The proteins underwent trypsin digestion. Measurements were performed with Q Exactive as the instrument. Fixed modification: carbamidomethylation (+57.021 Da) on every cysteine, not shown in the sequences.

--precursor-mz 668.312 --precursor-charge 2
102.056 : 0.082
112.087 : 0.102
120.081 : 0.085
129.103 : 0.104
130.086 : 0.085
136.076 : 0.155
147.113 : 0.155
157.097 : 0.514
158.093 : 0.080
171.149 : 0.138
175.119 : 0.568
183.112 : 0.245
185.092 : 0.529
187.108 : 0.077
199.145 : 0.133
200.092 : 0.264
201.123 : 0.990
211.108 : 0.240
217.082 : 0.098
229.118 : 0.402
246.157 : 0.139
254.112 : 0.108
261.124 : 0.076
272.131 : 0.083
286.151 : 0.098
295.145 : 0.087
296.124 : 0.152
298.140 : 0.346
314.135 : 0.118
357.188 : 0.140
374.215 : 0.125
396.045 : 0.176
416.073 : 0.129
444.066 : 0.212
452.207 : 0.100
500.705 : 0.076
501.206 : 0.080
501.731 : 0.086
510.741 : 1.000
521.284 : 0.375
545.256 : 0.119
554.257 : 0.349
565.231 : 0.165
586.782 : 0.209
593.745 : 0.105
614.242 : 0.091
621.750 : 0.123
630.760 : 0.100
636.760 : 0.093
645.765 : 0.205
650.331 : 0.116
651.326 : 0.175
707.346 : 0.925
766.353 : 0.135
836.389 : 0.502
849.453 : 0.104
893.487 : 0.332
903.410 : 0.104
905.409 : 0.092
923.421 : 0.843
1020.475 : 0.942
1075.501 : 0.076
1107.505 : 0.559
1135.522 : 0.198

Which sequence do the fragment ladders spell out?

A precursor at m/z 668.312 with charge 2+ means a neutral mass of 1334.609 Da.

y series, read from the C-terminus, beginning at water plus a proton (19.018):
y1 175.119: +156.101 = R
y2 246.157: +71.038 = A
y3 374.215: +128.058 = Q
y4 521.284: +147.069 = F
y5 650.331: +129.047 = E
y6 707.346: +57.015 = G
y7 836.389: +129.043 = E
y8 923.421: +87.032 = S
y9 1020.475: +97.054 = P
y10 1107.505: +87.030 = S
MH+ exceeds the last y ion by 228.11, corresponding to maybe D + L/I, or E + V, or M + P; order not shown

Sequence with mass gaps: (228.11 Da)SPSEGEFQAR.

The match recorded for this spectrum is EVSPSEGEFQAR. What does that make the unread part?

- EV: calculated 228.111, observed 228.11
The whole peptide comes to 1334.610 Da, against 1334.609 measured.

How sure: very strong
Annotation: 175.119: y(1) | 246.157: y(2) | 374.215: y(3) | 521.284: y(4) | 650.331: y(5) | 707.346: y(6) | 836.389: y(7) | 923.421: y(8) | 1020.475: y(9) | 510.741: y(9)^2 | 1107.505: y(10) | 554.257: y(10)^2 | 229.118: b(2) | 158.093: y(1)-NH3 | 357.188: y(3)-NH3 | 905.409: y(8)-H2O | 501.731: y(9)-H2O^2 | 545.256: y(10)-H2O^2 | 211.108: b(2)-H2O | 298.140: b(3)-H2O | 102.056: a(1) | 201.123: a(2) | 157.097: internal SP-CO | 185.092: internal SP | 187.108: internal VS | 217.082: internal SE | 296.124: internal PSE-H2O | 314.135: internal PSE | 112.087: Imm-R-NH3 | 120.081: Imm-F